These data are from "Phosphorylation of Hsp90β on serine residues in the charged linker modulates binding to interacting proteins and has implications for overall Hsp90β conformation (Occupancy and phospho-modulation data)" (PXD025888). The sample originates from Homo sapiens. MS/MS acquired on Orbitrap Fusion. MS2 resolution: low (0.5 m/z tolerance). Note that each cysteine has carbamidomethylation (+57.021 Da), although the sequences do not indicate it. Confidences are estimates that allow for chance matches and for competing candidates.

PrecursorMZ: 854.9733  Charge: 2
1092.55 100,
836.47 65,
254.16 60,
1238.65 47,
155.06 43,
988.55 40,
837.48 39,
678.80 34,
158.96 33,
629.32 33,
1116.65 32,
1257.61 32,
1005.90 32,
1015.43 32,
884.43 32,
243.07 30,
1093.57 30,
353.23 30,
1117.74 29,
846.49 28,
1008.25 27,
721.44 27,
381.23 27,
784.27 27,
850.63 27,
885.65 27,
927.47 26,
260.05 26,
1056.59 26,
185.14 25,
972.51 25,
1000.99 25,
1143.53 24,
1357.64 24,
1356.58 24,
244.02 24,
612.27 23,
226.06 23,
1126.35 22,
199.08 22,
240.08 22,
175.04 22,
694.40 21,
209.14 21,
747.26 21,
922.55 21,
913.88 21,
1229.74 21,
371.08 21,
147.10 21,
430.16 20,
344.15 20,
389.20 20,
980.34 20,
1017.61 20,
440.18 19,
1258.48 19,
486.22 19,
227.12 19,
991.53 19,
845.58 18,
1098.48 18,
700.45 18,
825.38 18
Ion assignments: 155.06 -> y1 | 254.16 -> y2 | 353.23 -> y3 | 694.40 -> y6 | 825.38 -> y7 | 988.55 -> y8 | 1116.65 -> y9 | 1229.74 -> y10 | 1357.64 -> y11 | 721.44 -> b6 | 884.43 -> b7 | 1015.43 -> b8 | 1143.53 -> b9 | 1257.61 -> b10 | 629.32 -> b10++ | 1356.58 -> b11 | 678.80 -> b11++ | 1117.74 -> y9 13C | 1258.48 -> b10 13C
Call: K[+8.0142]TNQLQYMQNVVVK[+8.0142] (99%)
Explained intensity: 32%; Source protein: Bromodomain-containing protein 3 (BRD3, Q15059); Precursor neutral mass: 1707.932 Da; Stretches of unproven order: K1-N3